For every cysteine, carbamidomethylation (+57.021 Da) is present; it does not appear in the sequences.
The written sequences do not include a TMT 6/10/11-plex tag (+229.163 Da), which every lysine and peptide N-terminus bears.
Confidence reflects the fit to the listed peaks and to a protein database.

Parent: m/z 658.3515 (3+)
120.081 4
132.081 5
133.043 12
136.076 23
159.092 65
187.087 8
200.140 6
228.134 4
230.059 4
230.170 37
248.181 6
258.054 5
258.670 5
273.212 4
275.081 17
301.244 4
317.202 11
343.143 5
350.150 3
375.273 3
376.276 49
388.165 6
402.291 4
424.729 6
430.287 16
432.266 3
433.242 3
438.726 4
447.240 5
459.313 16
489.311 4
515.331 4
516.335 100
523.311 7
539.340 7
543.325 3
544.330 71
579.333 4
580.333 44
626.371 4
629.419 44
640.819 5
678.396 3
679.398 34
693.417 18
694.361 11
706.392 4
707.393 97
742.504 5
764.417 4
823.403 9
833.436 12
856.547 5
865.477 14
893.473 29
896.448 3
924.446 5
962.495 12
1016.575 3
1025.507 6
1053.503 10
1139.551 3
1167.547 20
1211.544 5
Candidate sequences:
#1 SLNYWCNLLGM(ox)K [near certain, 99%]
Mods: oxidation on M11
Error: +0.5 ppm
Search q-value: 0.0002
Source protein: Glyoxalase domain-containing protein 4 (GLOD4, Q9HC38)
What each peak is: a3 (516.335) | b4 (707.393) | b3 (544.330) | imm W (159.092) | y1 (376.276) | y3 (580.333) | y4-CH4SO (629.419) | whole tag (230.170) | a4 (679.398) | b5 (893.473) | imm Y (136.076) | b7 (1167.547) | y4 (693.417) | internal CN (275.081) | b2 (430.287) | y2-CH4SO (459.313) | a5 (865.477) | imm C(cam) (133.043) | b1 (317.202) | b6 (1053.503) | y2 (523.311) | internal CNL (388.165) | internal LN-CO (200.140) | a6 (1025.507) | y5-CH4SO (742.504) | y6-CH4SO (856.547) | a2 (402.291) | internal LN (228.134) | a7 (1139.551) | internal YW (350.150) | y7-CH4SO (1016.575)

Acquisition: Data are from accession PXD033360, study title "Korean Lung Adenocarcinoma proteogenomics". The sample was sourced from Homo sapiens. Recorded for this sample: material: lung tissue; clinical group: never-smoker lung adenocarcinoma without EGFR or ALK alteration; extract: tryptic peptides, high-pH reversed-phase fraction, global proteome; fraction: 3. Proteins were subjected to digestion with trypsin. Instrument and fragmentation method: Q Exactive, HCD.